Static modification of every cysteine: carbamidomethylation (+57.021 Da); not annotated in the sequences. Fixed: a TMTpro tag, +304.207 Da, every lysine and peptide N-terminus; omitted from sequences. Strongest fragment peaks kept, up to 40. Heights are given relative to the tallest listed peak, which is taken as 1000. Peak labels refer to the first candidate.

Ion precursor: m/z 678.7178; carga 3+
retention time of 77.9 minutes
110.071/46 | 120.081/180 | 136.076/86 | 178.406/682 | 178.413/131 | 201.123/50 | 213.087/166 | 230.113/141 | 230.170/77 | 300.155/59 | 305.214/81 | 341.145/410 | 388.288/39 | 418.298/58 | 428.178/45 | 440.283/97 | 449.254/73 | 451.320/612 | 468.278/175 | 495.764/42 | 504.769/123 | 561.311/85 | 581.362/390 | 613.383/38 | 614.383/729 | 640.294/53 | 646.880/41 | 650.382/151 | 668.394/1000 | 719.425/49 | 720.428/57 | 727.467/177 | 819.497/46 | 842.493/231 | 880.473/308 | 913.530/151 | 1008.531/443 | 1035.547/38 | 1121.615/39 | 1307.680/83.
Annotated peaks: b3+ (668.394), y2+ (614.383), y1+ (451.320), b6+ (1008.531), int PDQ (341.145), b2+ (581.362), b5+ (880.473), y4+ (842.493), y3+ (727.467), b1+ (468.278), int PD (213.087), y5+ (913.530), b3-H2O+ (650.382), a1+ (440.283), Y immonium (136.076), b9+ (1307.680), cleaved tag (305.214), int LAD (300.155), int PDQLAD (640.294), int IS (201.123), int SPDQ (428.178), b7+ (1121.615)
Likeliest peptide: YISPDQLADLYK - 99%
Elemental formula: C82[13C]14H150N16[15N]4O27; Calculated monoisotopic mass: 2033.1330 Da; Precursor error: -0.7 ppm; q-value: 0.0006

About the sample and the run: The material is from Homo sapiens. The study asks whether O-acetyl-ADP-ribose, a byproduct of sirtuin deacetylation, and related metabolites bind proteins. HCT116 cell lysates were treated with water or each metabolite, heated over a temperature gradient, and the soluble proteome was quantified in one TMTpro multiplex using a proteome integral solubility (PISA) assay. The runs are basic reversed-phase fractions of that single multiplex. Experimental condition: strain: HCT116; material: cell lysate; extract: soluble fraction after 48-58 °C heat gradient; multiplexed treatments: water control, O-acetyl-ADP-ribose, ADP-ribose, nicotinamide, NAD, AMP (1 mM each). Proteins were proteolysed with trypsin. The instrument in this experiment was Orbitrap Fusion Lumos; ions were fragmented by HCD.